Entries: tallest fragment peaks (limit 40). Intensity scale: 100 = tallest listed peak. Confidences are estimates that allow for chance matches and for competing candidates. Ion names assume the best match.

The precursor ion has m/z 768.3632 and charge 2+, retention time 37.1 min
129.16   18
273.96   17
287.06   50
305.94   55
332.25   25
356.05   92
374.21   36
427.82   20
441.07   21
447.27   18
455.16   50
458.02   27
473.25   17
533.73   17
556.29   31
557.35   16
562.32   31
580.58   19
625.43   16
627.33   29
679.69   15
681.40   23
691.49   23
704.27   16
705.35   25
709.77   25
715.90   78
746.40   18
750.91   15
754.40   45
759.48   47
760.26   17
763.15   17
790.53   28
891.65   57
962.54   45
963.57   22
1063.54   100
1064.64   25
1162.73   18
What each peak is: nothing assigned
Assignment: no peptide assigned

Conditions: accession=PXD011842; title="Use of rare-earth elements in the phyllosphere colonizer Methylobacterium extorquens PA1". Organism(s): Methylorubrum extorquens PA1. Sample conditions: strain: PA1; material: bacterial cells; setting: in planta (Arabidopsis thaliana phyllosphere). enzyme=trypsin. Instrument = Orbitrap Fusion; fragmentation = HCD. Expect fragment mass errors of up to 0.5 m/z.